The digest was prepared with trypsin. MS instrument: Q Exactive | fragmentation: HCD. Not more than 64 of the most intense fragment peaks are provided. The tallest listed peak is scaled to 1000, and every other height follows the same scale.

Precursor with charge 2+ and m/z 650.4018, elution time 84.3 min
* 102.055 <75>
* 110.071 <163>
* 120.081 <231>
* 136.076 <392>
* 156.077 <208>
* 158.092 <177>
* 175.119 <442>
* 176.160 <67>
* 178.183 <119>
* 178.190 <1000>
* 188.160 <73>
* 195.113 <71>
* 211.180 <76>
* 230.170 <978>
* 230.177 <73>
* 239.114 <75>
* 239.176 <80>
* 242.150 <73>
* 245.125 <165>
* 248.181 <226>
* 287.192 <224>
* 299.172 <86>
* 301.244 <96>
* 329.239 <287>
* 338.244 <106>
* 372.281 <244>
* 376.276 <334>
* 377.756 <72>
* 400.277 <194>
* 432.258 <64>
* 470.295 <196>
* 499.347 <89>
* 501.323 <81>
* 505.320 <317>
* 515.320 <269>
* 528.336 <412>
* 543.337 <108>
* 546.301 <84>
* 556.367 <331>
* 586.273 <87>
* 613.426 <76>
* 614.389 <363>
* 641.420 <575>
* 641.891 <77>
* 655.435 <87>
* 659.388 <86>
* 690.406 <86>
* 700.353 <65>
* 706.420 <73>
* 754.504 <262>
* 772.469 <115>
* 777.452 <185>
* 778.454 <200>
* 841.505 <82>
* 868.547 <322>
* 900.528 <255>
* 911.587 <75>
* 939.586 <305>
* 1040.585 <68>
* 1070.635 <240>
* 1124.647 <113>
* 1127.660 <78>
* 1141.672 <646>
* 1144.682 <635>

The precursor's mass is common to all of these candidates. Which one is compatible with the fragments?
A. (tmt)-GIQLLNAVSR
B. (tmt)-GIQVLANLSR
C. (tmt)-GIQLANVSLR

(tmt)-GIQLLNAVSR, listed as A.

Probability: 0.99
Explained peaks: 230.170 is whole tag, 641.420 is b4, 175.119 is y1, 528.336 is b3, 868.547 is b6, 939.586 is b7, 754.504 is b5, 900.528 is y8, 372.281 is a2, 287.192 is b1, 400.277 is b2, 158.092 is y1-NH3, 245.125 is y2-NH3, 772.469 is y7, 659.388 is y6, 299.172 is internal LNA, 546.301 is y5, 641.891 is prec-NH3^2+, 613.426 is a4, 911.587 is a7, 432.258 is y4